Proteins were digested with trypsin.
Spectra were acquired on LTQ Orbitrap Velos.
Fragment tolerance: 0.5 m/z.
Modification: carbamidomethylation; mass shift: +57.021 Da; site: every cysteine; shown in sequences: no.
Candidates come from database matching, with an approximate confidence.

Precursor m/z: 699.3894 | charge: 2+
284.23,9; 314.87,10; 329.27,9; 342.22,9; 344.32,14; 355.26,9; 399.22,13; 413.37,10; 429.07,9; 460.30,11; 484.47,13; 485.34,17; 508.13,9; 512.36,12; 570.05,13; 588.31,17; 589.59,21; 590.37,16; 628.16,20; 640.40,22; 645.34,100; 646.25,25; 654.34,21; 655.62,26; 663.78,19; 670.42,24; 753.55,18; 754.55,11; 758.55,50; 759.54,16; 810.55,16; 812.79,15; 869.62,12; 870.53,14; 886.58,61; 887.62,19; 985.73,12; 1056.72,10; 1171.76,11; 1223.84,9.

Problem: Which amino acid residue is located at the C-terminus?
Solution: R, that is, arginine.

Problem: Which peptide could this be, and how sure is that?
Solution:
1) LLDAVQIGQDAVR	0.99

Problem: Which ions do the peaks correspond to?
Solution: b3 at 342.22; b4 at 413.37; y4 at 460.30; y9-18^2+ or a5 at 484.47; b5 at 512.36; y5 at 588.31; b6 at 640.40; y6 at 645.34; y6 isotope at 646.25; b7 at 753.55; b7 isotope at 754.55; y7 at 758.55; y7 isotope at 759.54; b8 at 810.55; y8 at 886.58; y8 isotope at 887.62; y9 at 985.73; y10 at 1056.72; y11 at 1171.76; b12 at 1223.84

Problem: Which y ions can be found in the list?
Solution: y4, y5, y6, y7, y8, y9, y10 and y11.